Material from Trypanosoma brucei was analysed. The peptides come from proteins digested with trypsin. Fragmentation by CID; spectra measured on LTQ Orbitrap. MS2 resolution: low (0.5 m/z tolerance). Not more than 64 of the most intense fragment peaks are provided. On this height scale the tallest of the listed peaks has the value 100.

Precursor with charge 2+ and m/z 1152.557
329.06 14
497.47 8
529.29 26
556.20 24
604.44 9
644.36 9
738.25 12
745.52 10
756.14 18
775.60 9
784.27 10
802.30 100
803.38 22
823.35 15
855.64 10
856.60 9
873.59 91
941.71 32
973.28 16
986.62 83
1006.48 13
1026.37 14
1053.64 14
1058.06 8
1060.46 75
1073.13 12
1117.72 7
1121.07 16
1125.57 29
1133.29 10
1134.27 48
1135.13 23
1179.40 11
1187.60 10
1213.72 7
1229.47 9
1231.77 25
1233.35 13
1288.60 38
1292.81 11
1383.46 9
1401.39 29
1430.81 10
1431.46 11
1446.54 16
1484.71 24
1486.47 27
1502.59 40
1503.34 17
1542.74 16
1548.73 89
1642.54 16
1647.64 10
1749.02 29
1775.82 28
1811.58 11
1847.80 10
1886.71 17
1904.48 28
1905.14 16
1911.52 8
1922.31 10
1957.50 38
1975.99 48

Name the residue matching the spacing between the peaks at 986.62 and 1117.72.
Gap 131.10: methionine (M), residue mass 131.04.

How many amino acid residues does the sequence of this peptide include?
It has 24 residues.

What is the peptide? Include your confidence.
* AIGAGADTVM(ox)LGNMLAGTDEAPGR: 99%

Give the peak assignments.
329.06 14 y3
497.47 8 n/a
529.29 26 y5
556.20 24 b7
604.44 9 n/a
644.36 9 y6
738.25 12 b9-H2O
745.52 10 y7
756.14 18 n/a
775.60 9 n/a
784.27 10 y8-H2O
802.30 100 y8
803.38 22 y8 isotope
823.35 15 n/a
855.64 10 n/a
856.60 9 n/a
873.59 91 y9
941.71 32 n/a
973.28 16 n/a
986.62 83 y10
1006.48 13 n/a
1026.37 14 n/a
1053.64 14 n/a
1058.06 8 n/a
1060.46 75 y22²⁺
1073.13 12 n/a
1117.72 7 y11
1121.07 16 n/a
1125.57 29 n/a
1133.29 10 n/a
1134.27 48 n/a
1135.13 23 n/a
1179.40 11 n/a
1187.60 10 b13
1213.72 7 y12-H2O
1229.47 9 n/a
1231.77 25 y12
1233.35 13 n/a
1288.60 38 y13
1292.81 11 n/a
1383.46 9 n/a
1401.39 29 n/a
1430.81 10 n/a
1431.46 11 b15
1446.54 16 n/a
1484.71 24 b16-H2O
1486.47 27 n/a
1502.59 40 b16
1503.34 17 n/a
1542.74 16 b17-NH3
1548.73 89 y15
1642.54 16 n/a
1647.64 10 y16
1749.02 29 y17
1775.82 28 b19
1811.58 11 n/a
1847.80 10 n/a
1886.71 17 n/a
1904.48 28 n/a
1905.14 16 n/a
1911.52 8 n/a
1922.31 10 n/a
1957.50 38 n/a
1975.99 48 b21

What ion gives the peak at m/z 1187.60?
The signal at m/z 1187.60 is annotated b13: the first 13 residues (AIGAGADTVMLGN), charge 1+.

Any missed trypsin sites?
No, none.